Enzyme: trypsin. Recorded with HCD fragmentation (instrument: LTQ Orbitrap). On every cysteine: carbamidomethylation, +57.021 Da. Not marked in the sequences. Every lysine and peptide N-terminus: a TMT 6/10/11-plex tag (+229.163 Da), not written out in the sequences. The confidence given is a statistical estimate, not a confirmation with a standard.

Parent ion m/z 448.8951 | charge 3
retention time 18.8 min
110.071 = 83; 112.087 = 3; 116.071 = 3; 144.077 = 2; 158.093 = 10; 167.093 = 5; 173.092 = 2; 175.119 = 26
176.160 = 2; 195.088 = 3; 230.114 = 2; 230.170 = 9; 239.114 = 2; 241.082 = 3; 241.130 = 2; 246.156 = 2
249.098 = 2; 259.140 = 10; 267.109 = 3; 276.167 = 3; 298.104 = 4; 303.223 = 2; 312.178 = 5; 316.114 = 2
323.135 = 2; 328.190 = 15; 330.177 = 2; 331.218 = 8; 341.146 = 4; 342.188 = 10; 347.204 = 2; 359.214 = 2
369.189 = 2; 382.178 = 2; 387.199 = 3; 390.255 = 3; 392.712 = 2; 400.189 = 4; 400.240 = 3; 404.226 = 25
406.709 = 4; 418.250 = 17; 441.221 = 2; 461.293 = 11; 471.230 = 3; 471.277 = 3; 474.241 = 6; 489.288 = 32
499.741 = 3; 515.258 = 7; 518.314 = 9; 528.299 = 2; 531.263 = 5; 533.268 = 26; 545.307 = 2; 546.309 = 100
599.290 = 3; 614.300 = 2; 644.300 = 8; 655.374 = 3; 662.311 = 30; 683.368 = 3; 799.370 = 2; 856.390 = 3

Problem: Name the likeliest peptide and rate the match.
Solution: TSAGHEEGATR [0.99]

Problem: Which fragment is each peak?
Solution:
ion	m/z
y(1)	175.119
y(2)	276.167
y(3)	347.204
y(4)	404.226
y(5)	533.268
y(6)	662.311
y(7)	799.370
y(7)(2+)	400.189
y(8)	856.390
b(1)	331.218
b(2)	418.250
b(3)	489.288
b(4)	546.309
b(5)	683.368
b(5)(2+)	342.188
b(6)(2+)	406.709
b(7)(2+)	471.230
b(8)(2+)	499.741
y(1)-NH3	158.093
y(2)-NH3	259.140
y(3)-NH3	330.177
y(4)-NH3	387.199
y(5)-H2O	515.258
y(6)-H2O	644.300
b(2)-H2O	400.240
b(3)-H2O	471.277
b(4)-H2O	528.299
a(1)	303.223
a(2)	390.255
a(3)	461.293
a(4)	518.314
a(5)	655.374
internal GH-CO	167.093
internal AT	173.092
internal GH	195.088
internal GAT	230.114
internal HE-CO	239.114
internal HE-H2O	249.098
internal HE	267.109
internal EEG-H2O	298.104
internal EEG	316.114
imm(H)	110.071
imm(R-NH3)	112.087
whole tag	230.170

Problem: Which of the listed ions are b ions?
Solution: b1, b2, b3, b4, b5, b6, b7 and b8.

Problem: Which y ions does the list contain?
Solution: y1, y2, y3, y4, y5, y6, y7 and y8.